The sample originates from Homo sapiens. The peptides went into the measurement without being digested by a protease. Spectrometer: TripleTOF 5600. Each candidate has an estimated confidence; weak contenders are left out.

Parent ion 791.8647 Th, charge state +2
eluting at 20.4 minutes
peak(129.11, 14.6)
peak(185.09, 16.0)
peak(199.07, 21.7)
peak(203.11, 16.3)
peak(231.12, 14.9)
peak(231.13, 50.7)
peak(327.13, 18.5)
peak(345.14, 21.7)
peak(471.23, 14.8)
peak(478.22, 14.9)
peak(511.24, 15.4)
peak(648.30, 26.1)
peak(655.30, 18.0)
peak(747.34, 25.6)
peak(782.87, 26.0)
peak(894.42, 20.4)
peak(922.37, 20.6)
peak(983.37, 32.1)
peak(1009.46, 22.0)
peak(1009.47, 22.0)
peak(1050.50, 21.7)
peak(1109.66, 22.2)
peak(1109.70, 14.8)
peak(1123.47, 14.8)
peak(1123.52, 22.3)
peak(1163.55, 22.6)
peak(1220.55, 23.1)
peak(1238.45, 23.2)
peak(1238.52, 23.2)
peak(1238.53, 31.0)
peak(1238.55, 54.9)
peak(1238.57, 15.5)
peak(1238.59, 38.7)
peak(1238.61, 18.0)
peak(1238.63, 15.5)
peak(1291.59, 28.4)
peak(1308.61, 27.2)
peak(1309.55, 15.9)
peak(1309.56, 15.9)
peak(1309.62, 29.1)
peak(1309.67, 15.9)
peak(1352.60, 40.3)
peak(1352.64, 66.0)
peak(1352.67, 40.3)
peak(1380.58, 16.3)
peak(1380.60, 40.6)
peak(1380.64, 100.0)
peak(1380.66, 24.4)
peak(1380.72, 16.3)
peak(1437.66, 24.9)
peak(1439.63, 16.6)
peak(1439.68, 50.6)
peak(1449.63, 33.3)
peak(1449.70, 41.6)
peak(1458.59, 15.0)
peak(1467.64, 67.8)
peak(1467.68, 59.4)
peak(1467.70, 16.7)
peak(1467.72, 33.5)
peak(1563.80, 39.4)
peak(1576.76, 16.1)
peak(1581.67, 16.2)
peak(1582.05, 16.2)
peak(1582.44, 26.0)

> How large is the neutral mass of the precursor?
Subtract 1.00728 from the m/z and multiply the result by 2: 1581.715 Da.

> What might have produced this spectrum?
DTQFVRFDNDAASP
Confidence in the match: high

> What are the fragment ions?
1238.59 is y(11), 1467.68 is y(13), 345.14 is b(3), 894.42 is b(7), 1009.47 is b(8), 1123.52 is b(9), 1238.55 is b(10), 1309.56 is b(11), 655.30 is b(11)++, 1380.60 is b(12), 1467.64 is b(13), 185.09 is y(2)-H2O, 1449.70 is y(13)-H2O, 199.07 is b(2)-H2O, 327.13 is b(3)-H2O, 1220.55 is b(10)-H2O, 1291.59 is b(11)-H2O, 1449.63 is b(13)-H2O, 1352.60 is a(12), 1439.63 is a(13), 782.87 is precursor-H2O++

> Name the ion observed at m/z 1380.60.
The identity of the m/z 1380.60 peak is b(12): the first 12 residues (DTQFVRFDNDAA), charge 1+.

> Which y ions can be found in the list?
y11 and y13.

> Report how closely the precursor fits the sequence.
theoretical_mz=791.8603; error=+5.6 ppm.

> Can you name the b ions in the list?
b3, b7, b8, b9, b10, b11, b12 and b13.